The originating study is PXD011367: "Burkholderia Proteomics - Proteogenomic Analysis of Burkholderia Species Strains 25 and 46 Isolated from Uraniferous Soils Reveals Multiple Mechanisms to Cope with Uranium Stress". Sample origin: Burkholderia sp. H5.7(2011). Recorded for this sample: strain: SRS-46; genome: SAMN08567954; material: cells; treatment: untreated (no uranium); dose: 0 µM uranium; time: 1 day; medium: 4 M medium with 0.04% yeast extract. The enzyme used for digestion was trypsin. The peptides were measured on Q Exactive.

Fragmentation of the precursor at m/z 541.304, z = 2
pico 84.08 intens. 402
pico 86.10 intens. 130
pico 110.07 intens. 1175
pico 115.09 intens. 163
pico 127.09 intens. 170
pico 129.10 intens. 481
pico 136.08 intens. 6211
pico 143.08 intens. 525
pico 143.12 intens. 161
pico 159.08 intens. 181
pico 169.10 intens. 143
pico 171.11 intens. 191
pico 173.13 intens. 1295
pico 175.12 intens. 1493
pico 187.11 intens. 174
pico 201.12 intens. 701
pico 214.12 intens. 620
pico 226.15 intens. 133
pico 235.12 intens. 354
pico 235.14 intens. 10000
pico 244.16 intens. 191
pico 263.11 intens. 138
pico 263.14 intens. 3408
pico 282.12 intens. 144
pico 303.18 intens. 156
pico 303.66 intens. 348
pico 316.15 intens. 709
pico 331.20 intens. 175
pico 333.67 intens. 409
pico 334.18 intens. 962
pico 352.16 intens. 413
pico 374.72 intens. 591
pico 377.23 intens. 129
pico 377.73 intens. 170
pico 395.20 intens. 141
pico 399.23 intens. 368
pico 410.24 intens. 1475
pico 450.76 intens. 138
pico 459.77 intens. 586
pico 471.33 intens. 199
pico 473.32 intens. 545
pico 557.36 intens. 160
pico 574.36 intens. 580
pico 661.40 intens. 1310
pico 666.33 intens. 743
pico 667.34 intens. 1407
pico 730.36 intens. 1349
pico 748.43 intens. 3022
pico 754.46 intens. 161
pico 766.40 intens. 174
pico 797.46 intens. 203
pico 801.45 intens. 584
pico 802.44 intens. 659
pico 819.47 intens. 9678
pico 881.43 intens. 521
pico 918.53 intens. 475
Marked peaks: 175.12 y1 +R; 473.32 y4 +GIK; 574.36 y5 +T; 661.40 y6 +S; 331.20 y6++; 748.43 y7 +S; 374.72 y7++; 819.47 y8 +A; 410.24 y8++; 459.77 y9++ +V; 263.14 b2 +YV; 334.18 b3 +A; 801.45 y8-H2O; 802.44 y8-NH3; 450.76 y9-H2O++; 235.14 a2; 143.12 VA-CO internal; 159.08 AS internal; 171.11 VA internal; 84.08 imm. K-NH3; 86.10 imm. L/I; 136.08 imm. Y
Peptide: YVASSTGIKR - 99%
Modifications: none | Explained intensity: 74% | Bonds covered: 7 of 9 | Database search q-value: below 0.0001 | Observed mass: 1080.593 Da